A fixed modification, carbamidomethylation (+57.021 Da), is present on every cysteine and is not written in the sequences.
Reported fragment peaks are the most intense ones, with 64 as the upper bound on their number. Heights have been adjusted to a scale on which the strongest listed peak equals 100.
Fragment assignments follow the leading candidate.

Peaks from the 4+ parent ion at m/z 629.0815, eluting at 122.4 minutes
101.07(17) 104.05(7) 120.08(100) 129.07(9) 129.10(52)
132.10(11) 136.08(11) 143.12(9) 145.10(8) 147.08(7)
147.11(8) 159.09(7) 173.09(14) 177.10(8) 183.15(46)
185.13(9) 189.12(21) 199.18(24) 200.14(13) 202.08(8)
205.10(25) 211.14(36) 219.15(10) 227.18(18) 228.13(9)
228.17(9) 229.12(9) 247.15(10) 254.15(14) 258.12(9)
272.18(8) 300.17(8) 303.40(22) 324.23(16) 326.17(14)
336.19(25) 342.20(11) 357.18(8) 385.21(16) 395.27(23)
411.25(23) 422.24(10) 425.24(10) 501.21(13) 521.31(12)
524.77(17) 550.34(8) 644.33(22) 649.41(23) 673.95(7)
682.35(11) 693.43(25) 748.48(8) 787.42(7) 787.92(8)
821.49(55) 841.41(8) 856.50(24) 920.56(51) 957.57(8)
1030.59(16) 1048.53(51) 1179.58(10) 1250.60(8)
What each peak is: 147.11 is y1+ +K, 1048.53 is y10+, 524.77 is y10++, 1179.58 is y11+ +M, 1250.60 is y12+ +A, 682.35 is y13++ +I, 787.42 is y15++ +PI, 129.07 is b2+ +GA, 841.41 is b10+, 129.10 is y1-H2O+, 173.09 is y3-H2O++, 101.07 is a2+, 104.05 is imm. M, 787.92 is y15++ isotope
Best match: GAAEGLDGLGVPIIAMPSTTNKGESK
P(correct): 0.90
Modified residues: none; Molecular formula: C107H181N29O38S; Calculated monoisotopic mass: 2512.2843 Da; Precursor error: +5.0 ppm; Bond coverage: 8 of 25; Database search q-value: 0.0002; From protein: GM14349p (anon-WO0153538.36, Q9VAC1); Residues the ladder does not order: G1-A2, A3-G10, P12-I13, P17-S25

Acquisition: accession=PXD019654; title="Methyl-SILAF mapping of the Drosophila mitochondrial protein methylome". Organism of origin: Drosophila melanogaster. The digestion used trypsin. Precursors were fragmented using HCD.